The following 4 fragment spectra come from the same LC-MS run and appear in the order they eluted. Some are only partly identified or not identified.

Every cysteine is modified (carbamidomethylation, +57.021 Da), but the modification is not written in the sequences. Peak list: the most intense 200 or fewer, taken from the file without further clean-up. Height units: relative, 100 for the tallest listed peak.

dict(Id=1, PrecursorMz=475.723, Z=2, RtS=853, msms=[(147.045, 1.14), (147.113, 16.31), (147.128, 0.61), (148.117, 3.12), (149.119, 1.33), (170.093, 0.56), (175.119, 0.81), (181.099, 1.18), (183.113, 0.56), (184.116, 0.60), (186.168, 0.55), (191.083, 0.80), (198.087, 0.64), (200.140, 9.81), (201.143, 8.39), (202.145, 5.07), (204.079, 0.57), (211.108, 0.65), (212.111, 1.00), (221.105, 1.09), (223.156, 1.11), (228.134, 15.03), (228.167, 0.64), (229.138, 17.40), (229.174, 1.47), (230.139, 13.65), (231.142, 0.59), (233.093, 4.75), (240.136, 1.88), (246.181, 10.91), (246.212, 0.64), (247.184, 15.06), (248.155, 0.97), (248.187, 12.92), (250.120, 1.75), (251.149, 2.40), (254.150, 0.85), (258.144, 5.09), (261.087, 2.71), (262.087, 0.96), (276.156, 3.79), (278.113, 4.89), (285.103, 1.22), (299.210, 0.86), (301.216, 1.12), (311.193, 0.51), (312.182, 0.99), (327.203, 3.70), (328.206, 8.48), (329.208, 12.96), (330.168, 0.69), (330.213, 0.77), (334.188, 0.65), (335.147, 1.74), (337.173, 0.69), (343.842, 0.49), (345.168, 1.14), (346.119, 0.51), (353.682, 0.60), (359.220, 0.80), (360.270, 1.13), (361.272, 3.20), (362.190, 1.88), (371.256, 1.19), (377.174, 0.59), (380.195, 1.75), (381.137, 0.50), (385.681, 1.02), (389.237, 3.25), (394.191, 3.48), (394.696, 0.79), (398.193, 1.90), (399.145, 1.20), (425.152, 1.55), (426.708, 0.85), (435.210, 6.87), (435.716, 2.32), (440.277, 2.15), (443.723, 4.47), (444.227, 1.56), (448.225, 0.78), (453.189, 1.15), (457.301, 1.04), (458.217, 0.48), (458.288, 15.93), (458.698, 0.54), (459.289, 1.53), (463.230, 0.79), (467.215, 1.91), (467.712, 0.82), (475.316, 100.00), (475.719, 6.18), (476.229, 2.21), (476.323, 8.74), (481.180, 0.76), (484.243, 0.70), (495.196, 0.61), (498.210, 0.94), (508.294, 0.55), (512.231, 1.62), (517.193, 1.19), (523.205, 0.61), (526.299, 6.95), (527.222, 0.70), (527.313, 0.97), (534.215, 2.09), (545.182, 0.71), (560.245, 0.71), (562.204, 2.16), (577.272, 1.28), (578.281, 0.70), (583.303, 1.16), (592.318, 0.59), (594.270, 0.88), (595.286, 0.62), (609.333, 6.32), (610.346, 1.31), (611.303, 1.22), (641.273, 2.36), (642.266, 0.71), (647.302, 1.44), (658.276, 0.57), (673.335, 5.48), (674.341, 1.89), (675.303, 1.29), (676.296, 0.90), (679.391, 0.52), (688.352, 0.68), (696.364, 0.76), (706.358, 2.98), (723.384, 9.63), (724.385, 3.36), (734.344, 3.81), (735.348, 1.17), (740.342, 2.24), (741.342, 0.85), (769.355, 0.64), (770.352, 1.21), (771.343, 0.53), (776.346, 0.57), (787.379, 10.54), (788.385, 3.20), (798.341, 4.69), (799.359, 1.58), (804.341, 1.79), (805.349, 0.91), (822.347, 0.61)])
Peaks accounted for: 147.11 y1, 787.38 y6, 723.38 y6-CH4SO, 526.30 y4, 609.33 y5-CH4SO, 673.34 y5, 258.14 y2-H2O, 278.11 b2, 443.72 precursor-CH4SO^2, 276.16 y2, 394.19 y6^2, 724.39 y6-CH4SO+i, 389.24 y3, 788.39 y6+i, 148.12 y1+i, 261.09 b2-NH3, 740.34 b6-CH4SO, 562.20 b4, 534.22 a4, 467.22 precursor-NH3^2, 674.34 y5+i, 804.34 b6, 250.12 a2, 380.20 int HLE, 512.23 int NM[Oxidation]HL, 444.23 precursor-CH4SO^2+i, 425.15 b3, 647.30 a5, 675.30 b5, 770.35 y6-NH3, 399.15 int NM[Oxidation]H, 385.68 y6-NH3^2, 262.09 b2-NH3+i, 498.21 b4-CH4SO, 805.35 b6+i, 741.34 b6-CH4SO+i, 394.70 y6^2+i, 545.18 b4-NH3, 337.17 y5^2, 769.36 y6-H2O, 658.28 b5-NH3, 508.29 y4-H2O
Matches:
- YNM[Oxidation]HLEK 99%
Measured neutral mass: 949.431 Da

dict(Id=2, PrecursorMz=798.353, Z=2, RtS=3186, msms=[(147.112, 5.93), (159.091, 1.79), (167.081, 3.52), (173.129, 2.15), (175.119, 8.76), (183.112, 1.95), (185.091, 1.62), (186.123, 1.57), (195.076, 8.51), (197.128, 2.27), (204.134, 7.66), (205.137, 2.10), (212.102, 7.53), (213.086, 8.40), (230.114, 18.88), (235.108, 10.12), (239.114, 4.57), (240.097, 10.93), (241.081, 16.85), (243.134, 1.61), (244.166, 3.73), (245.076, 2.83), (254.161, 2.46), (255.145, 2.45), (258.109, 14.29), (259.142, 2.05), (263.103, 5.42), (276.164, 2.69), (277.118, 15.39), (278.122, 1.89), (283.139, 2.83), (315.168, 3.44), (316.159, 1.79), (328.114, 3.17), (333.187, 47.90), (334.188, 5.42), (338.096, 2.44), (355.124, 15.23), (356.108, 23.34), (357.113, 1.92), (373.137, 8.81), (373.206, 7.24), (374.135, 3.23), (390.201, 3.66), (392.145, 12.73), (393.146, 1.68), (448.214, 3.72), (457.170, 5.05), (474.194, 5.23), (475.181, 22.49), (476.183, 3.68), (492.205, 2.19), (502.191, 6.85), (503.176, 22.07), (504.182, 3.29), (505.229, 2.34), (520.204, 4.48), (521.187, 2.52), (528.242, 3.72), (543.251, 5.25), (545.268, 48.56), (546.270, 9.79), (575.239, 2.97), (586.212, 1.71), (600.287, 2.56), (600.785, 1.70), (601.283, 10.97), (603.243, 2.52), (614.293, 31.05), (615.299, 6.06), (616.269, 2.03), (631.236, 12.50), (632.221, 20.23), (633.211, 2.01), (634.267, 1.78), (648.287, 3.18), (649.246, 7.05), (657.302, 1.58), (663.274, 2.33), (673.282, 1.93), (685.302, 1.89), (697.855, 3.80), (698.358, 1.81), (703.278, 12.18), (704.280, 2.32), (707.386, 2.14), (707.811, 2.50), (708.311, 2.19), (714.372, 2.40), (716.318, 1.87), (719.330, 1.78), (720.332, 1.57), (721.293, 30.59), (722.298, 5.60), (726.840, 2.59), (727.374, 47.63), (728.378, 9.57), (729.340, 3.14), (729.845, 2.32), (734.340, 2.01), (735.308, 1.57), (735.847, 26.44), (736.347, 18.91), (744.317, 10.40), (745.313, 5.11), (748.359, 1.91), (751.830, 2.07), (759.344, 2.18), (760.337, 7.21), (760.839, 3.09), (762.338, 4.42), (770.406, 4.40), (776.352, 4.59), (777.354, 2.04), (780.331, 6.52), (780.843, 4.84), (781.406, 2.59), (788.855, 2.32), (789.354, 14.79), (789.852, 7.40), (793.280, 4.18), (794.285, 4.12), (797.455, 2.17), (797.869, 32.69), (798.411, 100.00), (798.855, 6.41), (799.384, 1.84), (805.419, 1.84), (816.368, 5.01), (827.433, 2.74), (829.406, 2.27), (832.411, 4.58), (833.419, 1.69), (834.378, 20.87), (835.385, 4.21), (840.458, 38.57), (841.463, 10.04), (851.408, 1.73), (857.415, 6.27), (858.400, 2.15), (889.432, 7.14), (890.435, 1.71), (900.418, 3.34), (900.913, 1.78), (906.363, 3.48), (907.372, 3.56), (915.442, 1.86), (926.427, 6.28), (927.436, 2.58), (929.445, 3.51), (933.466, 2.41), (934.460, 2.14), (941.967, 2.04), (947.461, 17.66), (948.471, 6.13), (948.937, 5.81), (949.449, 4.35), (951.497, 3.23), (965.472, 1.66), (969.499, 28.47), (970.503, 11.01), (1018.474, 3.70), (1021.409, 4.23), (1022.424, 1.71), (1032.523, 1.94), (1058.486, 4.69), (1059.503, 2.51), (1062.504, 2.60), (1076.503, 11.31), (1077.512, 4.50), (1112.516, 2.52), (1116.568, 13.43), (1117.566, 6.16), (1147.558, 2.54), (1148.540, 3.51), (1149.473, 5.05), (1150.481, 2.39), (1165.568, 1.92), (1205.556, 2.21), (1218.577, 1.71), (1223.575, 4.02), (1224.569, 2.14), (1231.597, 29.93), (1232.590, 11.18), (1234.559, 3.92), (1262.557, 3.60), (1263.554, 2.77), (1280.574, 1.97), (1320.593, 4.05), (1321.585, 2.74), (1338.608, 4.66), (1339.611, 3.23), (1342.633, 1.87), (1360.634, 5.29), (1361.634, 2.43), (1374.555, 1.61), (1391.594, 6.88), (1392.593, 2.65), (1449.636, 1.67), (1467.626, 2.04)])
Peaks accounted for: 333.19 y3, 721.29 y6, 356.11 b3-NH3, 503.18 b4-NH3, 834.38 y7, 632.22 b5-NH3, 230.11 a2, 947.46 y8, 241.08 b2-NH3, 277.12 int FE, 355.12 b3-H2O, 789.35 precursor-H2O^2, 258.11 b2, 392.15 int EDF, 631.24 b5-H2O, 703.28 y6-H2O, 1076.50 y9, 240.10 b2-H2O, 744.32 b6-H2O, 235.11 int DF-CO, 373.14 b3, 175.12 y1, 789.85 precursor-H2O^2+i, 649.25 b5, 502.19 b4-H2O, 857.42 b7-H2O, 948.47 y8+i, 722.30 y6+i, 263.10 int DF, 334.19 y3+i, 543.25 y5-H2O, 816.37 y7-H2O, 1058.49 y9-H2O, 1338.61 y11, 1077.51 y9+i, 520.20 b4, 762.34 b6, 835.39 y7+i, 1320.59 y11-H2O, 1223.58 y10, 448.21 y4, 390.20 int FEL, 929.45 y8-H2O, 504.18 b4-NH3+i, 374.14 int EDF-H2O, 1339.61 y11+i, 245.08 int ED, 1321.59 y11-H2O+i, 276.16 y2, 521.19 int EDFE, 505.23 int DFEL, 704.28 y6-H2O+i, 1205.56 y10-H2O, 1224.57 y10+i, 259.14 y2-NH3, 1467.63 y12, 734.34 a6, 357.11 b3-NH3+i, 278.12 int FE+i, 316.16 y3-NH3, 393.15 int EDF+i, 1449.64 y12-H2O, 243.13 int EL
Matches:
- QEDFELLCP[Oxidation]DGTR 75%
Measured neutral mass: 1594.691 Da

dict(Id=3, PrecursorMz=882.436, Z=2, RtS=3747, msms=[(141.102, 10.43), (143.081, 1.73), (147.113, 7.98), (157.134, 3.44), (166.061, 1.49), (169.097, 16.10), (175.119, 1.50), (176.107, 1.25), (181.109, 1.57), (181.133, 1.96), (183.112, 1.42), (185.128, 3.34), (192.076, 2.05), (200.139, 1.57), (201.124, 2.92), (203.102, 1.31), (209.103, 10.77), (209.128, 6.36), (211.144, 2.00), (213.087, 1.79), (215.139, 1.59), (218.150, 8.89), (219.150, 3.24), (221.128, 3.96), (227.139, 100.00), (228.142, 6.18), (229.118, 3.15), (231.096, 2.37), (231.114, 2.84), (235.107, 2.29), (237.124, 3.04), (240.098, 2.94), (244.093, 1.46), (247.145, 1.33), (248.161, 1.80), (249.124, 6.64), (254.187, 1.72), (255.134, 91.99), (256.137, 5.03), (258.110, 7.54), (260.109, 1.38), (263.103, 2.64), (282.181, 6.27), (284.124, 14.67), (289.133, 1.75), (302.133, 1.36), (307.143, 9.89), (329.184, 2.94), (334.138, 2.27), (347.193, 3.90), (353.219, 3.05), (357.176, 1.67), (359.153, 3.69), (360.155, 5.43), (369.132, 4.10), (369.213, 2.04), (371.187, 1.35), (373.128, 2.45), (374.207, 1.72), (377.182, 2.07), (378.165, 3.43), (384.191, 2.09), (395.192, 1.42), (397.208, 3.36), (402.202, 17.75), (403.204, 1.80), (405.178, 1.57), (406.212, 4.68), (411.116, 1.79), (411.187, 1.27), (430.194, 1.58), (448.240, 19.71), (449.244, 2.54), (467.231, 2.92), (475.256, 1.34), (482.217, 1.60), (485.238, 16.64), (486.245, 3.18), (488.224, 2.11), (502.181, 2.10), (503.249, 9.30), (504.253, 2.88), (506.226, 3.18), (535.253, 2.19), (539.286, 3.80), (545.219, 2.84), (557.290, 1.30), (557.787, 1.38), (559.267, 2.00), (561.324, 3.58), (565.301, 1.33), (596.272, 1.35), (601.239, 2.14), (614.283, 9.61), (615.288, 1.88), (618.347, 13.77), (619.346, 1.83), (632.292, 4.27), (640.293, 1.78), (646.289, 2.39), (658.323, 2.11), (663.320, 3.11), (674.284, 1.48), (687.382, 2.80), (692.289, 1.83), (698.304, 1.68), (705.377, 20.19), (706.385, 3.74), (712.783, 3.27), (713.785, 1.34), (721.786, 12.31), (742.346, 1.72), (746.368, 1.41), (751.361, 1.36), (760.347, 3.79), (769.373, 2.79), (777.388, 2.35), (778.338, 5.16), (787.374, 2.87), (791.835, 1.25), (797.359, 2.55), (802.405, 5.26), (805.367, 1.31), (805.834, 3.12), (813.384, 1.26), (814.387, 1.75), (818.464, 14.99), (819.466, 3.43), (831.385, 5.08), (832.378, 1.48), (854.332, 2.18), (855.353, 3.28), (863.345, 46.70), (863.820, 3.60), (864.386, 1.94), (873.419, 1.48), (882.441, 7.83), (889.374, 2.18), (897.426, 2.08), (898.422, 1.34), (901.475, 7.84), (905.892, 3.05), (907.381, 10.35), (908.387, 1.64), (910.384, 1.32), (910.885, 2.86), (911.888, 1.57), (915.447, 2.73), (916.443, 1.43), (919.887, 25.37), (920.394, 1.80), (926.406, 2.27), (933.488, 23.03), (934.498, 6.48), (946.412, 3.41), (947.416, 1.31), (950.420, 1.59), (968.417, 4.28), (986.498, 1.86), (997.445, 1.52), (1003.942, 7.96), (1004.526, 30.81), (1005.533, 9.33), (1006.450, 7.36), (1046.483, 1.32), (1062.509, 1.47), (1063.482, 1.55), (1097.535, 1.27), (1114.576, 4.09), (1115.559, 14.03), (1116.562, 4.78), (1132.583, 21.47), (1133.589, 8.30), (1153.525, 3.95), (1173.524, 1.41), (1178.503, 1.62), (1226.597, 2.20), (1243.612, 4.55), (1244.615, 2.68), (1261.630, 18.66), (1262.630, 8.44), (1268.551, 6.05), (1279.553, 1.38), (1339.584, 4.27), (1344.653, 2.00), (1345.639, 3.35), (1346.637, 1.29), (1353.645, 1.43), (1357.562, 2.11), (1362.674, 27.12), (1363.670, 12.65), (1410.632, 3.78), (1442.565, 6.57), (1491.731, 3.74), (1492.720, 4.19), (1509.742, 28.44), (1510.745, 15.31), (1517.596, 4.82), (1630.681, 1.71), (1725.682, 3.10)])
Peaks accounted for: 227.14 a2, 255.13 b2, 1004.53 y10, 1509.74 y14, 1362.67 y13, 933.49 y9, 1132.58 y11, 705.38 y7, 448.24 y4, 1261.63 y12, 402.20 b3, 485.24 b4-H2O, 1510.75 y14+i, 818.46 y8, 284.12 int TEA-H2O, 1115.56 y11-NH3, 618.35 y6, 1363.67 y13+i, 614.28 b5-H2O, 1005.53 y10+i, 503.25 b4, 218.15 y2, 1262.63 y12+i, 1133.59 y11+i, 147.11 y1, 882.44 precursor^2, 258.11 int EQ, 249.12 int FT, 934.50 y9+i, 228.14 a2+i, 360.16 int FTE-H2O, 831.39 b7, 256.14 b2+i, 1116.56 y11-NH3+i, 1243.61 y12-H2O, 632.29 b5, 1492.72 y14-NH3, 1114.58 y11-H2O, 221.13 int FT-CO, 347.19 y3, 760.35 b6, 706.39 y7+i, 1491.73 y14-H2O, 359.15 int TEQ, 561.32 y5, 378.17 int FTE, 819.47 y8+i, 946.41 b8, 1345.64 y13-NH3, 219.15 int VF-CO, 486.25 b4-H2O+i, 506.23 int FTEQ, 229.12 int DL, 237.12 b2-H2O, 240.10 int EQ-H2O, 329.18 y3-H2O, 201.12 y2-NH3, 504.25 b4+i, 231.11 int FT-H2O, 1244.62 y12-H2O+i, 449.24 y4+i, 231.10 int TE, 384.19 b3-H2O, 1344.65 y13-H2O, 615.29 b5-H2O+i, 619.35 y6+i, 403.20 b3+i, 213.09 int TE-H2O, 374.21 a3, 742.35 b6-H2O, 215.14 int IT, 430.19 int TEQA, 200.14 y2-H2O, 746.37 y14-H2O^2, 557.79 y11-H2O^2, 302.13 int TEA, 475.26 a4, 247.15 int VF, 203.10 int TE-CO, 947.42 b8+i, 1346.64 y13-NH3+i, 813.38 b7-H2O
Matches:
- [Delta:H(2)C(2)]-EVFTEQADLSGITEAK 90%
Measured neutral mass: 1762.857 Da

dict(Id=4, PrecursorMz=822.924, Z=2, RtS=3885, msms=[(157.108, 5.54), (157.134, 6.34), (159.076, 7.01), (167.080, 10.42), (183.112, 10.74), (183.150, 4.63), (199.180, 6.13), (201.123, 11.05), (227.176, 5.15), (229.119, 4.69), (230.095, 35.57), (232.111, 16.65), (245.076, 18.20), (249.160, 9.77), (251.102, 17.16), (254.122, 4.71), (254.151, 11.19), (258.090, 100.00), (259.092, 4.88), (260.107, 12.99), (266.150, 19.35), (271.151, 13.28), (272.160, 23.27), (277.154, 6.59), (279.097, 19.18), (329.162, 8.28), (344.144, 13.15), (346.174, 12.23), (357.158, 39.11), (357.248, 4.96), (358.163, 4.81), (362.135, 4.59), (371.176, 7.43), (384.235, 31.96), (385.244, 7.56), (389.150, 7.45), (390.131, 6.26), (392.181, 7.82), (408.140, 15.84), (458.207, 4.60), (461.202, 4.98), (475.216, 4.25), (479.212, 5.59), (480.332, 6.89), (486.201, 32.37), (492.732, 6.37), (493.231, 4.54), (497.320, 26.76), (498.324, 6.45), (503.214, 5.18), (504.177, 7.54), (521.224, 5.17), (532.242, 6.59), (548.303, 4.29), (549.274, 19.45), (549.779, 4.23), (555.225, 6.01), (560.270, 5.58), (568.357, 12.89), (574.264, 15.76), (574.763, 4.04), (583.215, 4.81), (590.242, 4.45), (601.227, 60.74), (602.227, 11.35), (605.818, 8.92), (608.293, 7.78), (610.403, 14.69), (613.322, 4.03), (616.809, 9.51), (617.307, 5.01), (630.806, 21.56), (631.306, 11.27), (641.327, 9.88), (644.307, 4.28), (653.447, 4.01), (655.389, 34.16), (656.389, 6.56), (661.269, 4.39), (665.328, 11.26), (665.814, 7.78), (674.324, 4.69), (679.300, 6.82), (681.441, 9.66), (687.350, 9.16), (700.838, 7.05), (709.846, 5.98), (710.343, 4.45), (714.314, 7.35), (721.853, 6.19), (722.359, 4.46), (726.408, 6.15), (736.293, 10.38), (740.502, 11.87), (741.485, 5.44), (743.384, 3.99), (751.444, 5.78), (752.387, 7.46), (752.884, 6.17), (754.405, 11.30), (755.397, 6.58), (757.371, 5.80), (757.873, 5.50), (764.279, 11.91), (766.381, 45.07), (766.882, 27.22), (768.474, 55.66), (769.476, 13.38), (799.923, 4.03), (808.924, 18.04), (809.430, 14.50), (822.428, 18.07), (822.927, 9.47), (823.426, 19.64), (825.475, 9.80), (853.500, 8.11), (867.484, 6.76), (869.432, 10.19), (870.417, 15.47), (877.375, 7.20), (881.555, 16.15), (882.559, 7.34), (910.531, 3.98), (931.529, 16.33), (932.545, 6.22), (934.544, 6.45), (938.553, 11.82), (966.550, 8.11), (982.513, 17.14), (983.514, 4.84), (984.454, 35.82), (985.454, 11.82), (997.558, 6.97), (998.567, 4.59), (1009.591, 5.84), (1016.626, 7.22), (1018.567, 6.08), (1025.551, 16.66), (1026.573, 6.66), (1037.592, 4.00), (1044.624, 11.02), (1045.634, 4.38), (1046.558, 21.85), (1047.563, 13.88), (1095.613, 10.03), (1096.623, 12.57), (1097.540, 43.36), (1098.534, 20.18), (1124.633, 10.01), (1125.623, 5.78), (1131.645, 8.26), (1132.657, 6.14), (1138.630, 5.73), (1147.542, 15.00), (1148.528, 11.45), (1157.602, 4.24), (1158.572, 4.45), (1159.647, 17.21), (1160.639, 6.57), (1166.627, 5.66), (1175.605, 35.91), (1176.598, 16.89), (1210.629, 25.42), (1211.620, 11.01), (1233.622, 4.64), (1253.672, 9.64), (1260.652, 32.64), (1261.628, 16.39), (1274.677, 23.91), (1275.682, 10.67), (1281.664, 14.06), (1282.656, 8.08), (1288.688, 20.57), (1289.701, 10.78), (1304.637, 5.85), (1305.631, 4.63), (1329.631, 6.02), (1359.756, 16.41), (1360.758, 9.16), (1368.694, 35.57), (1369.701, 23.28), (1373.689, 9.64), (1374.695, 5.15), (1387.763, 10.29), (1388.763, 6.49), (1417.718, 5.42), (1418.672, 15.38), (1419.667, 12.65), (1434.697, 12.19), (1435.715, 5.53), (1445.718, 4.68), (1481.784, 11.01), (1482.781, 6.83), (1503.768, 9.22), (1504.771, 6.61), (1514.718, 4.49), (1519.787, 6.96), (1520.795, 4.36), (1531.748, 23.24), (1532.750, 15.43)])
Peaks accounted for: no ion series assigned
Matches: no reliable match
Measured neutral mass: 1643.833 Da

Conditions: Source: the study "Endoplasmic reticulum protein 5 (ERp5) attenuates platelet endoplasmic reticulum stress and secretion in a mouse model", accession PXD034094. Sample source (organism): Mus musculus. The study asks how loss of the intracellular protein disulphide isomerase ERp5 (Pdia6) affects platelet ER stress and secretion, using mice with a platelet-specific ERp5 knockout (Pf4Cre+/ERp5fl/fl) and wild-type controls. Platelet lysates and thrombin-activated releasates were profiled by label-free proteomics. Recorded for this sample: genotype: wild type; material: platelet releasate; treatment: thrombin 0.5 U/ml; time: 5 min; sex: male. Enzymatic digestion was performed using trypsin. Measured on Q Exactive HF (HCD).